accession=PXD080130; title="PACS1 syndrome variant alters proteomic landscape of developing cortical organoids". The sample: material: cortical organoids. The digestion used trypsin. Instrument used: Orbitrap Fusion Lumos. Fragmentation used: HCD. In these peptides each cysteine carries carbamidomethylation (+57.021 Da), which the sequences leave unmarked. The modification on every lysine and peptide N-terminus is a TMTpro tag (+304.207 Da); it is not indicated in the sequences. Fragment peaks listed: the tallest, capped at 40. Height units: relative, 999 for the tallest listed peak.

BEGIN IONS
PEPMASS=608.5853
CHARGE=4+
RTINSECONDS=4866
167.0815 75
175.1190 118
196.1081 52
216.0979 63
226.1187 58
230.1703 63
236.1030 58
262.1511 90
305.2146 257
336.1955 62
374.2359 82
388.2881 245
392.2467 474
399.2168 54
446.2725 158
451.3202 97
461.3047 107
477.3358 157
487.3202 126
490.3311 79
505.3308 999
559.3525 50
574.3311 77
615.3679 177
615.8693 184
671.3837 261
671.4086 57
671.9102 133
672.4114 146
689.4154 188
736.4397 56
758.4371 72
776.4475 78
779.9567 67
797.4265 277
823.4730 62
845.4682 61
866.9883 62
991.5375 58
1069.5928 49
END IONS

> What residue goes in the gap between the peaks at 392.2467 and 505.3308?
Observed difference: 113.0841. Matching residue: leucine or isoleucine (L/I). Residue mass: 113.0841.

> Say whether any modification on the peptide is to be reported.
Yes, it is modified: phosphorylation on S11.

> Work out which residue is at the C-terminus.
That is arginine (R).

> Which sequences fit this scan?
SLPSSSQLKGS(+79.97)PQAISR
Match confidence: 0.99

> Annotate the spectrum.
y1+ at 175.12, int SQ at 216.10, int PQ at 226.12, y2+ at 262.15, tag ion at 305.21, y6++ at 336.20, b1+ at 392.25, y8-H3PO4++ at 399.22, y4+ at 446.27, a2+ at 477.34, b2-H2O+ at 487.32, int KG at 490.33, b2+ at 505.33, y5+ at 574.33, y9-H3PO4++ at 615.37, y9-H3PO4++ iso1 at 615.87, y6+ at 671.38, b4-H2O+ at 671.41, y10-H3PO4++ at 671.91, y10-H3PO4++ iso1 at 672.41, b4+ at 689.42, b5-H2O+ at 758.44, b5+ at 776.45, y8-H3PO4+ at 797.43, b6-H2O+ at 845.47, b7+ at 991.54

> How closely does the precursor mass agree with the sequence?
Theoretical m/z = 608.5855, thus error = -0.3 ppm.